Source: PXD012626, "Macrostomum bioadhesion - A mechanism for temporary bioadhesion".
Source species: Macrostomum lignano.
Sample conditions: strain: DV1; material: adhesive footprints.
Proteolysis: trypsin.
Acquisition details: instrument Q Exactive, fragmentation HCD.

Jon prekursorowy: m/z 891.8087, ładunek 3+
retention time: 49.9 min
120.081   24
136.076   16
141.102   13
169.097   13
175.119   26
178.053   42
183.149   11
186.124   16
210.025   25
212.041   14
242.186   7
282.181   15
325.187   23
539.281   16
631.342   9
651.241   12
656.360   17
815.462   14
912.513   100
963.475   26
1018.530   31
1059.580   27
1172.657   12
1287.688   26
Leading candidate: (cam)-KLEEVYGSPLNVDLFPAIVLEDR
Confidence in the match: 40%
Peak annotations:
120.081	imm. F
136.076	imm. Y
141.102	b2-H2O++
169.097	PA internal
175.119	y1+
186.124	b1+
282.181	b2-NH3+
325.187	PLN internal
539.281	b4-H2O+
631.342	y5+
656.360	b5+
815.462	y7+
912.513	y8+
963.475	b8+
1059.580	y9+
1172.657	y10+
1287.688	y11+